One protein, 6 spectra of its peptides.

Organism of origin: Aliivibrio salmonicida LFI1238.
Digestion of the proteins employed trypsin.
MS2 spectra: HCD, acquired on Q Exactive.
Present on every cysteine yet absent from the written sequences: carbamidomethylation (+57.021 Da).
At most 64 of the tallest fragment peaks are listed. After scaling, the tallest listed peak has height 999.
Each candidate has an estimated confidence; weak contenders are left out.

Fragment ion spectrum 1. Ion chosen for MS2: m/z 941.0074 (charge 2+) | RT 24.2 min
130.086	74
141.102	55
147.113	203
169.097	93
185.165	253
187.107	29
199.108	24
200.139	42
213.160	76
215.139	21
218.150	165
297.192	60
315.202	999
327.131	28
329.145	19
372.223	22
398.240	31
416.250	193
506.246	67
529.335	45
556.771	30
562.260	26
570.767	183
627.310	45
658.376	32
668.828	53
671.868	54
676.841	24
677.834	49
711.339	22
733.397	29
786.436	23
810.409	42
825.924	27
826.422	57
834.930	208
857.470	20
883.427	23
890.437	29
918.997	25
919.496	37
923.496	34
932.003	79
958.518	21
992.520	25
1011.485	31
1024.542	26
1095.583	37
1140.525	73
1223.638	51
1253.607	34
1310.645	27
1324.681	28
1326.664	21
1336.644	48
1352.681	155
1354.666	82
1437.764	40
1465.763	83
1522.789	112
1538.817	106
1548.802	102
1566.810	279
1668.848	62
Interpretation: VIPNDRDITAQELTPAK - firm
Annotation: y3 (315.202), b14 (1566.810), a2 (185.165), y15^2+ (834.930), y1 (147.113), y4 (416.250), y2 (218.150), b12 (1352.681), a14 (1538.817), b14-H2O (1548.802), PA internal (169.097), b13 (1465.763), p-H2O^2+ (932.003), b2 (213.160), y1-NH3 (130.086), y15 (1668.848), y3-H2O (297.192), y15-NH3^2+ (826.422), PA-CO internal (141.102), y12^2+ (671.868), b11 (1223.638), y5 (529.335), y2-H2O (200.139), b7 (810.409), a13 (1437.764), b10 (1095.583), b8 (923.496), y6 (658.376), y4-H2O (398.240), a12 (1324.681), PND internal (327.131), y15-H2O^2+ (825.924), b9 (1024.542), b12^2+ (676.841), TP internal (199.108), y7 (786.436), PNDRDI internal (711.339), IT internal (215.139), y9 (958.518), y8 (857.470), AQE internal (329.145)

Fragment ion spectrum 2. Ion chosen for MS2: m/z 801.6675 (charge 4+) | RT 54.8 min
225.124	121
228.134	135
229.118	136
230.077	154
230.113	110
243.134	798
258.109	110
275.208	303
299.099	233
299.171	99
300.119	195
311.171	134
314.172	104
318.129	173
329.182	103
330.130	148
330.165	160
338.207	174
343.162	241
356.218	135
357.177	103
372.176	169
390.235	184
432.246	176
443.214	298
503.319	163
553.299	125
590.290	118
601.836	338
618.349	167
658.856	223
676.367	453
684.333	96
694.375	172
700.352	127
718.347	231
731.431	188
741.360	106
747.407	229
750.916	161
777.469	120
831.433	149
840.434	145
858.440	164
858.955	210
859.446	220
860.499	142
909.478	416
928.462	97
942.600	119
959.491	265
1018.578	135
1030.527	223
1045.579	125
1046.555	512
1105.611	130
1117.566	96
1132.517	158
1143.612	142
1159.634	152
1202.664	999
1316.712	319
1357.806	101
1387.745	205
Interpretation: ELISQMGVINDSVTSELANPSSSILDIDKK - firm
Annotation: y11 (1202.664), b2 (243.134), y17^2+ (909.478), y11^2+ (601.836), y12 (1316.712), y2 (275.208), IND internal (343.162), y12^2+ (658.856), y16^2+ (858.955), y13 (1387.745), TSE-H2O internal (300.119), y6 (731.431), y3 (390.235), b3-H2O (338.207), TSE internal (318.129), y13^2+ (694.375), y5 (618.349), b8 (858.440), y4 (503.319), y14^2+ (750.916), SEL internal (330.165), ND internal (230.077), b8-H2O (840.434), LD internal (229.118), y9 (1018.578), IN internal (228.134), b3 (356.218), ISQ-H2O internal (311.171), y10 (1105.611), b2-H2O (225.124), b7-H2O (741.360), ELA internal (314.172), ISQ internal (329.182), LAN internal (299.171), b6-H2O (684.333)

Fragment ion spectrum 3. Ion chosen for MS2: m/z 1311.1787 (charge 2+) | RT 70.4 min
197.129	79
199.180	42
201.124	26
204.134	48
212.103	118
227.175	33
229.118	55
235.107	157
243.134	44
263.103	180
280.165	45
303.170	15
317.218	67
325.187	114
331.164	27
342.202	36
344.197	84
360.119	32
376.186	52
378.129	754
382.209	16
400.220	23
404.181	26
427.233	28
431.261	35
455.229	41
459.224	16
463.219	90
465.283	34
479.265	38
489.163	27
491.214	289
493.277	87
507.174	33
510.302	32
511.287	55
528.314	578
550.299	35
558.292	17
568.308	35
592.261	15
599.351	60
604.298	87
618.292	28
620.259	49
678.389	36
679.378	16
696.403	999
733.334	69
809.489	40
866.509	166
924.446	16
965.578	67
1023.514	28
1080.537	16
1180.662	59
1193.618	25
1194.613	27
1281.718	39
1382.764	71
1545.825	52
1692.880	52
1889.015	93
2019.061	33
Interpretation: DFDLIEPVFYTTSQVGIPAPNLGK - firm
Annotation: y7 (696.403), b3 (378.129), y5 (528.314), b4 (491.214), b2 (263.103), y9 (866.509), a2 (235.107), PN internal (212.103), PNL internal (325.187), y18 (1889.015), a4 (463.219), PAPNL internal (493.277), b5 (604.298), PVF internal (344.197), PV internal (197.129), y14 (1382.764), b6 (733.334), y3 (317.218), y10 (965.578), y6 (599.351), y12 (1180.662), DL internal (229.118), y5-NH3 (511.287), y15 (1545.825), FDL internal (376.186), y2 (204.134), IE internal (243.134), LI-CO internal (199.180), y8 (809.489), y13 (1281.718), DLI internal (342.202), y4 (431.261), PAPNLG internal (550.299), LI internal (227.175), b3-H2O (360.119), DL-CO internal (201.124), y7-NH3 (679.378), PNLG internal (382.209)

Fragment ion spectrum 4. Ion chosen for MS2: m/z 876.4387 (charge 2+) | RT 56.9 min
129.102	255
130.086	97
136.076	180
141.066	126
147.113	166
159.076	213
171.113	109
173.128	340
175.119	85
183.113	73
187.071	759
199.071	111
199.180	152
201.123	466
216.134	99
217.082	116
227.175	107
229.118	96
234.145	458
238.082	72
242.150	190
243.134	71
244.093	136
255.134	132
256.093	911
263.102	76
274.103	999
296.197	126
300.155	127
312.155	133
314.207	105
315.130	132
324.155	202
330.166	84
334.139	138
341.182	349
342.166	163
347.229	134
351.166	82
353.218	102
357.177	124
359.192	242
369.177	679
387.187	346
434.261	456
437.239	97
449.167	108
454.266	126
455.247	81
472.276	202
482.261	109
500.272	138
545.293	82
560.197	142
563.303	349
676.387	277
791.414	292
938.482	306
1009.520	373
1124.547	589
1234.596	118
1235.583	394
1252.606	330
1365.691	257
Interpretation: GESLLQDAFDIESLSK - firm
Annotation: b3 (274.103), b3-H2O (256.093), b2 (187.071), b4-H2O (369.177), y10 (1124.547), SL internal (201.123), y2 (234.145), y4 (434.261), y11-NH3 (1235.583), y9 (1009.520), y5 (563.303), b4 (387.187), SL-CO internal (173.128), y11 (1252.606), y8 (938.482), y7 (791.414), y6 (676.387), y12 (1365.691), y1-H2O (129.102), a4 (359.192), a2 (159.076), a5 (472.276), LQ internal (242.150), y1 (147.113), LL-CO internal (199.180), DAF internal (334.139), b5 (500.272), QD internal (244.093), y3 (347.229), ESL-H2O internal (312.155), QDA internal (315.130), SLL-H2O internal (296.197), LQD internal (357.177), y11-H2O (1234.596), ES internal (217.082), ES-H2O internal (199.071), b5-H2O (482.261), DAFD internal (449.167), LL internal (227.175), SLL internal (314.207), y2-H2O (216.134), y1-NH3 (130.086), DI internal (229.118), ESL internal (330.166), y5-H2O (545.293), FD internal (263.102), SL-H2O internal (183.113), IE internal (243.134)

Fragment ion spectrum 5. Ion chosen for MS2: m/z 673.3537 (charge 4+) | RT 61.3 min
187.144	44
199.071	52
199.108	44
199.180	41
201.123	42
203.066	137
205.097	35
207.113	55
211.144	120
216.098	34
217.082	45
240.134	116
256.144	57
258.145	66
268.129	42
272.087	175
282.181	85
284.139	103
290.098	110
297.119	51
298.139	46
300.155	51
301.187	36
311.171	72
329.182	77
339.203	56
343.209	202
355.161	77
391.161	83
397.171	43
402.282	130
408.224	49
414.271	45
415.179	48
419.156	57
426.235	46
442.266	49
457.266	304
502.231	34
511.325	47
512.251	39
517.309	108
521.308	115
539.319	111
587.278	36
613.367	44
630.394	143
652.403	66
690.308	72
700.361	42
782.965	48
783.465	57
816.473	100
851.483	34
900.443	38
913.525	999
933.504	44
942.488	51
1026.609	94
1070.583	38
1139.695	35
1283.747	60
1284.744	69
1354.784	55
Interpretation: SDSFPTSEFGAPLAGSLIPWIDVKR - firm
Annotation: y7 (913.525), y7^2+ (457.266), b3-H2O (272.087), y5 (630.394), b2 (203.066), y3 (402.282), PL internal (211.144), GSL-H2O internal (240.134), PLAGSL internal (539.319), b3 (290.098), y4 (517.309), PW internal (284.139), y6 (816.473), y8 (1026.609), APL internal (282.181), LAGS internal (329.182), y11 isotope (1284.744), GSL internal (258.145), y11 (1283.747), y14^2+ isotope (783.465), PW-CO internal (256.144), b4-H2O (419.156), GAPL internal (339.203), y12 (1354.784), y14^2+ (782.965), PTSE internal (415.179), PLAGS internal (426.235), y5-NH3 (613.367), PT internal (199.108), SL internal (201.123), PWID internal (512.251), y20-NH3^2+ (1070.583), y9 (1139.695), FG internal (205.097), AGS internal (216.098)
Likely also present: ESVGFLVTIKELLEDPAR (3+), giving b2 (217.082), y3 (343.209), y5 (587.278), y6 (700.361), y8 (942.488)

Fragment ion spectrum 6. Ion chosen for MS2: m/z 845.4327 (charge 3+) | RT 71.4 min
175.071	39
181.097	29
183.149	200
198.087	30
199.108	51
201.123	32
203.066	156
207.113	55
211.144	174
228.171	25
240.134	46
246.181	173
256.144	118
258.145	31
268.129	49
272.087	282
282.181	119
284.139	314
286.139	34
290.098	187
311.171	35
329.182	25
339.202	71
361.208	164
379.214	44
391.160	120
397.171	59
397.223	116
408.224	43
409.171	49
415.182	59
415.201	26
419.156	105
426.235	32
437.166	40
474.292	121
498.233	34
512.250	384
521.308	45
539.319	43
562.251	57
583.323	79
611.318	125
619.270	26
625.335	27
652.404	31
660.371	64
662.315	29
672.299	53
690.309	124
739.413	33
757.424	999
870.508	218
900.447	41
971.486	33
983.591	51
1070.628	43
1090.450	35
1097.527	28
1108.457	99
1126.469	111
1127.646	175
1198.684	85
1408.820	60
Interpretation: SDSFPTSEFGAPLAGSLIPWIDVK - firm
Annotation: y6 (757.424), PWID internal (512.250), PW internal (284.139), b3-H2O (272.087), y7 (870.508), PL-CO internal (183.149), b3 (290.098), y10 (1127.646), PL internal (211.144), y2 (246.181), y3 (361.208), b2 (203.066), PWIDV internal (611.318), y4 (474.292), APL internal (282.181), PW-CO internal (256.144), IPW internal (397.223), b11 (1126.469), b4-H2O (419.156), b11-H2O (1108.457), y11 (1198.684), GAPL internal (339.202), y5 (660.371), y13 (1408.820), PTSE internal (415.182), PTSEF internal (562.251), PT internal (199.108), y8 (983.591), PTS-H2O internal (268.129), a4 (409.171), GSL-H2O internal (240.134), y6^2+ (379.214), PLAGSL internal (539.319), y9 (1070.628), b4 (437.166), a2 (175.071), PTS internal (286.139), y6-H2O (739.413), PLAGS internal (426.235), SL internal (201.123), GSL internal (258.145), PT-H2O internal (181.097), PTSEFG internal (619.270), LAGS internal (329.182), y2-H2O (228.171)

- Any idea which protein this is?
  Aspartate-semialdehyde dehydrogenase (asd, B6EIH6).

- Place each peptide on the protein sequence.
  DFDLIEPVFYTTSQVGIPAPNLGK (25-48), GESLLQDAFDIESLSK (49-64), ELISQMGVINDSVTSELANPSSSILDIDKK (173-202), SDSFPTSEFGAPLAGSLIPWIDVK (209-232), SDSFPTSEFGAPLAGSLIPWIDVKR (209-233), VIPNDRDITAQELTPAK (304-320).

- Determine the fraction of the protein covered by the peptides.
  Coverage: 112 of 371 residues, 30%.